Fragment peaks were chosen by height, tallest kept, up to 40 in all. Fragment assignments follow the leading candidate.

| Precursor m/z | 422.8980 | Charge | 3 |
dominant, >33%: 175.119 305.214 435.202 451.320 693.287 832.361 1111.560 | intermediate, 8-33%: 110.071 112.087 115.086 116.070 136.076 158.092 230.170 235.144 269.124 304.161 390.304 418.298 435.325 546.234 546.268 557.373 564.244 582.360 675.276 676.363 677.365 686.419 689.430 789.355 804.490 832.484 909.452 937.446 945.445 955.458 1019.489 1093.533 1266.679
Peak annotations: 112.087 R-NH3 immonium, 158.092 y1-NH3, 175.119 y1, 304.161 y2, 305.214 intact tag, 390.304 a1, 418.298 b1, 435.202 y3, 546.234 y4-H2O, 557.373 b2-NH3, 564.244 y4, 675.276 y5-H2O, 686.419 b3-NH3, 693.287 y5, 804.490 a4, 832.361 y6-NH3, 832.484 b4, 1266.679 p
Suggested sequence: [TMTpro]-LREEMER, 0.99
Mods: a TMTpro tag on the N-terminus
Share of listed intensity explained: 53%
Bond coverage: 6 of 6

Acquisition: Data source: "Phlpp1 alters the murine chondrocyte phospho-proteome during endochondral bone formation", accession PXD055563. Source organism: Mus musculus. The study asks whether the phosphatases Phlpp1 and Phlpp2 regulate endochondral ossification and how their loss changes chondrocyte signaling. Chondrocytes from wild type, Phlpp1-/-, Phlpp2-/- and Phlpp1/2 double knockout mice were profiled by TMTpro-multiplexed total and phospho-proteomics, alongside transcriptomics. The sample: material: chondrocytes; extract: total protein (unenriched); fraction: 04. Protein digestion was performed with trypsin. These spectra were measured on Orbitrap Fusion Lumos.